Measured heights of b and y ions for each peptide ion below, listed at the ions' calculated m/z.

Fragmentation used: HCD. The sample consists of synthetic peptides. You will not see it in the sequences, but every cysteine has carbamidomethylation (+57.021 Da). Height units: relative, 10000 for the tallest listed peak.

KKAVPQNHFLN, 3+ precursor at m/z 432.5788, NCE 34
129.102 (2505) "b(2) 2+"
133.061 (10000) "y(1)"
214.155 (186) "b(4) 2+"
246.145 (532) "y(2)"
257.197 (1206) "b(2)"
262.681 (642) "b(5) 2+"
326.711 (117) "b(6) 2+"
328.234 (281) "b(3)"
383.732 (145) "b(7) 2+"
393.213 (59) "y(3)"
427.303 (1982) "b(4)"
452.262 (3682) "b(8) 2+"
525.796 (1340) "b(9) 2+"
530.272 (131) "y(4)"
582.338 (187) "b(10) 2+"
644.315 (193) "y(5)"
652.414 (75) "b(6)"
766.457 (419) "b(7)"
772.374 (74) "y(6)"
869.426 (107) "y(7)"
903.516 (270) "b(8)"

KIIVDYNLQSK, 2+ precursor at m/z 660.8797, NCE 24
147.113 (670) "y(1)"
234.145 (2863) "y(2)"
242.186 (4037) "b(2)"
355.270 (3692) "b(3)"
362.203 (1116) "y(3)"
423.740 (58) "b(7) 2+"
454.339 (2322) "b(4)"
475.287 (664) "y(4)"
480.282 (216) "b(8) 2+"
483.748 (116) "y(8) 2+"
540.290 (342) "y(9) 2+"
544.311 (114) "b(9) 2+"
569.366 (2060) "b(5)"
587.827 (239) "b(10) 2+"
589.330 (895) "y(5)"
596.832 (397) "y(10) 2+"
732.429 (342) "b(6)"
752.394 (2622) "y(6)"
846.472 (499) "b(7)"
867.421 (4015) "y(7)"
959.556 (634) "b(8)"
966.489 (5338) "y(8)"
1079.573 (10000) "y(9)"
1087.615 (989) "b(9)"
1174.647 (430) "b(10)"
1192.657 (3892) "y(10)"

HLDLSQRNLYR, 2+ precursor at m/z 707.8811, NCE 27
175.119 (2930) "y(1)"
251.150 (1638) "b(2)"
366.177 (1716) "b(3)"
451.266 (326) "y(3)"
479.261 (211) "b(4)"
525.296 (10000) "y(8) 2+"
565.309 (340) "y(4)"
582.810 (1700) "y(9) 2+"
620.825 (499) "b(10) 2+"
639.352 (681) "y(10) 2+"
936.501 (249) "y(7)"
1049.585 (927) "y(8)"
1077.580 (311) "b(9)"
1164.612 (271) "y(9)"
1240.643 (1742) "b(10)"

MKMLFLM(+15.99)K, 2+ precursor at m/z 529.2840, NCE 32
147.113 (1329) "y(1)"
260.143 (4580) "b(2)"
294.148 (3977) "y(2)"
391.183 (3420) "b(3)"
399.716 (47) "y(6) 2+"
407.232 (2886) "y(3)"
463.764 (4441) "y(7) 2+"
504.267 (691) "b(4)"
554.301 (3650) "y(4)"
651.336 (597) "b(5)"
667.385 (4172) "y(5)"
764.420 (527) "b(6)"
798.425 (10000) "y(6)"
911.455 (178) "b(7)"
926.520 (1808) "y(7)"

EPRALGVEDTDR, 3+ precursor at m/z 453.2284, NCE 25
175.119 (1224) "y(1)"
196.100 (266) "y(3) 2+"
253.614 (300) "y(4) 2+"
290.146 (1104) "y(2)"
312.677 (66) "b(6) 2+"
318.135 (418) "y(5) 2+"
362.211 (220) "b(7) 2+"
367.669 (407) "y(6) 2+"
391.194 (2920) "y(3)"
426.732 (83) "b(8) 2+"
452.722 (187) "y(8) 2+"
506.221 (7139) "y(4)"
566.291 (135) "y(10) 2+"
567.325 (305) "b(5)"
614.818 (358) "y(11) 2+"
624.346 (2563) "b(6)"
635.263 (10000) "y(5)"
723.415 (1387) "b(7)"
734.332 (378) "y(6)"
791.353 (720) "y(7)"
852.457 (90) "b(8)"

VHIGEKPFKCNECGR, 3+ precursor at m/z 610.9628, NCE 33
175.119 (791) "y(1)"
232.140 (342) "y(2)"
237.135 (10000) "b(2)"
350.219 (2004) "b(3)"
392.171 (826) "y(3)"
462.195 (545) "y(7) 2+"
521.214 (516) "y(4)"
584.255 (2162) "y(9) 2+"
635.257 (1202) "y(5)"
648.303 (2015) "y(10) 2+"
741.335 (5283) "y(12) 2+"
795.287 (3245) "y(6)"
797.877 (5532) "y(13) 2+"
923.382 (1270) "y(7)"
1070.451 (950) "y(8)"
1167.503 (5400) "y(9)"

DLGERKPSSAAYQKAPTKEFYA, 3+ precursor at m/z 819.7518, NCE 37
229.118 (6157) "b(2)"
253.118 (10000) "y(2)"
286.140 (2812) "b(3)"
286.145 (2812) "b(5) 2+"
521.270 (1577) "b(10) 2+"
556.788 (2515) "b(11) 2+"
571.283 (4629) "b(5)"
638.320 (2949) "b(12) 2+"
657.324 (2842) "y(5)"
699.378 (5605) "b(6)"
702.349 (2598) "b(13) 2+"
766.397 (6704) "b(14) 2+"
796.431 (1050) "b(7)"
801.915 (6484) "b(15) 2+"
855.425 (5952) "y(7)"
883.463 (923) "b(8)"
926.462 (2976) "y(8)"
1029.534 (1147) "b(19) 2+"
1041.532 (1993) "b(10)"
1054.557 (1237) "y(9)"
1112.569 (5146) "b(11)"
1275.633 (3113) "b(12)"
1403.691 (1246) "b(13)"

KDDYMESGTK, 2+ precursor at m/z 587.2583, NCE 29
147.113 (3999) "y(1)"
244.129 (749) "b(2)"
359.156 (812) "b(3)"
392.214 (1465) "y(4)"
521.257 (1266) "y(5)"
652.297 (1041) "y(6)"
815.360 (2545) "y(7)"
930.387 (3176) "y(8)"
1027.404 (1013) "b(9)"
1045.414 (10000) "y(9)"

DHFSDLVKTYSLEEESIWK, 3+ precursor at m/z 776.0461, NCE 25
147.113 (1464) "y(1)"
253.093 (10000) "b(2)"
333.192 (3203) "y(2)"
400.162 (3367) "b(3)"
446.276 (251) "y(3)"
460.722 (204) "y(7) 2+"
471.738 (276) "b(8) 2+"
487.194 (542) "b(4)"
522.261 (2349) "b(9) 2+"
533.308 (1108) "y(4)"
602.221 (1058) "b(5)"
603.793 (1182) "b(10) 2+"
647.309 (934) "b(11) 2+"
662.351 (1081) "y(5)"
692.835 (392) "y(11) 2+"
703.851 (740) "b(12) 2+"
715.305 (2561) "b(6)"
756.883 (2378) "y(12) 2+"
768.372 (1504) "b(13) 2+"
791.393 (2043) "y(6)"
806.417 (776) "y(13) 2+"
814.373 (5479) "b(7)"
832.894 (446) "b(14) 2+"
862.959 (1310) "y(14) 2+"
897.415 (715) "b(15) 2+"
920.436 (3762) "y(7)"
940.931 (1122) "b(16) 2+"
942.468 (1101) "b(8)"
963.988 (4441) "y(16) 2+"
997.473 (343) "b(17) 2+"
1033.520 (2137) "y(8)"
1037.523 (7173) "y(17) 2+"
1120.552 (3325) "y(9)"
1283.615 (1644) "y(10)"
1384.663 (2007) "y(11)"
1512.758 (518) "y(12)"

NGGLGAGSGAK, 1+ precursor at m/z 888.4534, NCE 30
147.113 (1176) "y(1)"
172.072 (1052) "b(2)"
218.150 (541) "y(2)"
229.093 (2395) "b(3)"
275.171 (2101) "y(3)"
362.203 (3330) "y(4)"
419.225 (7749) "y(5)"
490.262 (3630) "y(6)"
547.283 (10000) "y(7)"
660.367 (1660) "y(8)"
717.389 (2408) "y(9)"
742.348 (779) "b(10)"
774.410 (2632) "y(10)"

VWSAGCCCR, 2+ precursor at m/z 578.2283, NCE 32
175.119 (398) "y(1)"
286.155 (1484) "b(2)"
335.150 (203) "y(2)"
495.180 (172) "y(3)"
655.211 (677) "y(4)"
712.232 (2239) "y(5)"
783.269 (1970) "y(6)"
870.302 (10000) "y(7)"
1056.381 (537) "y(8)"

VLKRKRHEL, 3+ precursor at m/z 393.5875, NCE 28
132.102 (146) "y(1)"
213.160 (260) "b(2)"
459.809 (536) "b(7) 2+"
483.801 (6138) "y(7) 2+"
524.330 (335) "b(8) 2+"
540.343 (10000) "y(8) 2+"